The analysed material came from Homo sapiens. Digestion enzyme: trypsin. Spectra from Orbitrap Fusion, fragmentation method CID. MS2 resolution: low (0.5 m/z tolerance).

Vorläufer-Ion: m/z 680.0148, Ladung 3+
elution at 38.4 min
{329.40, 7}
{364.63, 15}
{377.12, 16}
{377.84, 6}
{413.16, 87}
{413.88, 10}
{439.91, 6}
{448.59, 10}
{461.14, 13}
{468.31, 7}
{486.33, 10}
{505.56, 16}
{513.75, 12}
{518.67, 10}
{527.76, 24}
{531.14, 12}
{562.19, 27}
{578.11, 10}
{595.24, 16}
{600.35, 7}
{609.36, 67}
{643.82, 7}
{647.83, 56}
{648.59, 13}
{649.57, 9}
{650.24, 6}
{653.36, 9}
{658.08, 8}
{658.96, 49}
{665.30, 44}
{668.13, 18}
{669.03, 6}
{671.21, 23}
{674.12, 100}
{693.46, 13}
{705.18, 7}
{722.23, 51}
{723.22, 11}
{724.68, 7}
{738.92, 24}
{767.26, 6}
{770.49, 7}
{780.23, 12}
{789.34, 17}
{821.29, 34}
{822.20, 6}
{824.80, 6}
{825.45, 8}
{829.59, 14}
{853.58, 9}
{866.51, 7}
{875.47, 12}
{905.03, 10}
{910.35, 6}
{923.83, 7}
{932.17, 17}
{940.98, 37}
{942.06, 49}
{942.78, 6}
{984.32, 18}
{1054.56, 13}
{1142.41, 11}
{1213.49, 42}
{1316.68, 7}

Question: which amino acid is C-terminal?
R, arginine.

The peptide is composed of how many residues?
Peptide length = 16 residues.

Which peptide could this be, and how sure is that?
{"[TMT6plex]-VRPQDAGTYVC[Carbamidomethyl]TATNR": "near certain, 99%"}

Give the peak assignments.
413.16: b5(2+), 448.59: b6(2+), 461.14: y4, 518.67: b8-H2O(2+), 527.76: b8(2+), 562.19: y5, 600.35: b9-H2O(2+), 609.36: b9(2+), 658.96: b10(2+), 665.30: y12(2+), 674.12: parent-H2O(3+), 705.18: y6-NH3, 722.23: y6, 723.22: y6 iso1, 738.92: b11(2+), 789.34: b12(2+), 821.29: y7, 822.20: y7 iso1, 824.80: b13(2+), 825.45: b5, 866.51: b14-H2O(2+), 875.47: b14(2+), 984.32: y8, 1054.56: b8, 1142.41: y10, 1213.49: y11, 1316.68: b10